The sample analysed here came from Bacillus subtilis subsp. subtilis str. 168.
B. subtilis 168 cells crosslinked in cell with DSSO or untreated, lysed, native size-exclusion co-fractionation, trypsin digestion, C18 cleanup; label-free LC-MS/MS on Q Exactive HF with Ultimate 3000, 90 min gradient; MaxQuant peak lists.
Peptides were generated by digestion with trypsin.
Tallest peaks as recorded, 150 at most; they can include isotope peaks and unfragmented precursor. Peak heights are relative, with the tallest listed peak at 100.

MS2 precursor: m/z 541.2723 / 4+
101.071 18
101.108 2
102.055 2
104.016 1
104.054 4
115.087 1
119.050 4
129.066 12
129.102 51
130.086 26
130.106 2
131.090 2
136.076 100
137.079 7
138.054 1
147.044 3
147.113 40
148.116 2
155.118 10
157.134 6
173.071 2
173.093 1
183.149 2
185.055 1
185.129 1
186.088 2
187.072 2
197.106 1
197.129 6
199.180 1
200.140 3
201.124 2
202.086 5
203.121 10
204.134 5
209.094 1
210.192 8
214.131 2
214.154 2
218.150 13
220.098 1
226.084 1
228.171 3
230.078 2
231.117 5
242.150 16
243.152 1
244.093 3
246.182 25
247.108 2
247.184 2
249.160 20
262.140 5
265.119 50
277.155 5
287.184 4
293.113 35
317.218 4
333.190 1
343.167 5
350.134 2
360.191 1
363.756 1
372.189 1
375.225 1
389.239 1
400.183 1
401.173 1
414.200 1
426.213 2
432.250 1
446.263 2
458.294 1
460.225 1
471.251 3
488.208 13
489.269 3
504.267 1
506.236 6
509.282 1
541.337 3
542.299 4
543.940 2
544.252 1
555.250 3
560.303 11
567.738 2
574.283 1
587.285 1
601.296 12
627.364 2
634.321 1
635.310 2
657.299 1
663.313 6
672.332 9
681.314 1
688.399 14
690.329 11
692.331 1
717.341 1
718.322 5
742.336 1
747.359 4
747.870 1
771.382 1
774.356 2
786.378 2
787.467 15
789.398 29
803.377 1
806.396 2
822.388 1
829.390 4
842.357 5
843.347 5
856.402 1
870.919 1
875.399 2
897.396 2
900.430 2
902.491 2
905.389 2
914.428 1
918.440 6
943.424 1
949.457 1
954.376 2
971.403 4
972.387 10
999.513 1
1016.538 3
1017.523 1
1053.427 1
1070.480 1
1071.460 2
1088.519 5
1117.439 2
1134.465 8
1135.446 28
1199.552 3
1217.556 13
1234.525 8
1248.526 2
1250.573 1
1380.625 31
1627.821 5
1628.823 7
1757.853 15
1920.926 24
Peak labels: 147.113 y1, 218.150 y2, 317.218 y3, 446.263 y4, 560.303 y5, 688.399 y6, 787.467 y7, 902.491 y8, 1016.538 y9, 1628.823 y15, 1757.853 y16, 1920.926 y17, 129.066 b2, 242.150 b3, 129.102 y1-H2O, 130.086 y1-NH3, 200.140 y2-H2O, 201.124 y2-NH3, 999.513 y9-NH3, 806.396 y15-NH3^2+, 870.919 y16-NH3^2+, 914.428 b17-H2O^2+, 101.071 a2, 214.154 a3, 350.134 int YEG, 372.189 int KNE, 414.200 int NEVA, 506.236 int YEGR, 101.108 immonium K, 102.055 immonium E, 104.054 immonium M, 136.076 immonium Y, 130.106 y1-H2O iso1, 131.090 y1-NH3 iso1, 137.079 immonium Y iso1, 148.116 y1 iso1, 243.152 b3 iso1
Match: GAIYEGRPNGMNDVKNEVAK
Reliability: 99%
Next best: none close
Calculated monoisotopic mass: 2161.0586 Da | Precursor error: +0.7 ppm | Explained intensity: 43% | Cleavages seen: 13 of 19 | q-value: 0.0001 | Taxon: Bacillus subtilis